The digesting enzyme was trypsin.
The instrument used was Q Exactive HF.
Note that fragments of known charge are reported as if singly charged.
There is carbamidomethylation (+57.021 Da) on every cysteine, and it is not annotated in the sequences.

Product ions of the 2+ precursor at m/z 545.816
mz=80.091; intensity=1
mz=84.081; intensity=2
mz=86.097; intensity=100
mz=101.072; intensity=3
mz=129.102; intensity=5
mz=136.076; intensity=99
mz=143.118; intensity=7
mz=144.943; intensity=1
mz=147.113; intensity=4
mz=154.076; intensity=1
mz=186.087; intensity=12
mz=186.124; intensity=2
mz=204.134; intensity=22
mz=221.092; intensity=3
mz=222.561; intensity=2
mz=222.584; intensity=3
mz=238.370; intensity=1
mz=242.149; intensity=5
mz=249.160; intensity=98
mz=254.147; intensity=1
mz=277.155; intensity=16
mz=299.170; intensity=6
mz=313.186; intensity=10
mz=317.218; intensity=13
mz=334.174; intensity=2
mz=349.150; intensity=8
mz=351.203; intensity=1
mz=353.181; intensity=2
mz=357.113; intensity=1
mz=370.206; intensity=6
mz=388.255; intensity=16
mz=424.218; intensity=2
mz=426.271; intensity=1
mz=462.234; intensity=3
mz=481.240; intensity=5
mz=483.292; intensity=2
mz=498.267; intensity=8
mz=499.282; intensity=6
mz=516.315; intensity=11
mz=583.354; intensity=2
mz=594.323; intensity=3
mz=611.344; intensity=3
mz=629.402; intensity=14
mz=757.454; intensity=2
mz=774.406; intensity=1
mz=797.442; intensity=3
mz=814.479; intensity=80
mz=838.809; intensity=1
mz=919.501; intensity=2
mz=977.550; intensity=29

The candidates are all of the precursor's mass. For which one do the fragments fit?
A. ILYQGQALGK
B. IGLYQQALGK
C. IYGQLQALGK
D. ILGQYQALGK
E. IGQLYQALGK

IYGQLQALGK (C). Ion matches (b and y): 8 for A, 7 for B, 13 for C, 7 for D and 8 for E.

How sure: 0.99
Marked peaks: 84.081 (Imm-K-NH3) | 86.097 (Imm-L/I) | 101.072 (Imm-Q) | 129.102 (y1-H2O) | 136.076 (Imm-Y) | 147.113 (y1) | 186.087 (int GQ) | 186.124 (y2-H2O) | 204.134 (y2) | 221.092 (int YG) | 242.149 (int QL) | 249.160 (a2) | 277.155 (b2) | 299.170 (int GQL) | 313.186 (int LQA) | 317.218 (y3) | 334.174 (b3) | 349.150 (int YGQ) | 370.206 (int QLQ) | 388.255 (y4) | 426.271 (int LQAL) | 462.234 (b4) | 499.282 (y5-NH3) | 516.315 (y5) | 629.402 (y6) | 757.454 (y7) | 774.406 (b7) | 797.442 (y8-NH3) | 814.479 (y8) | 977.550 (y9)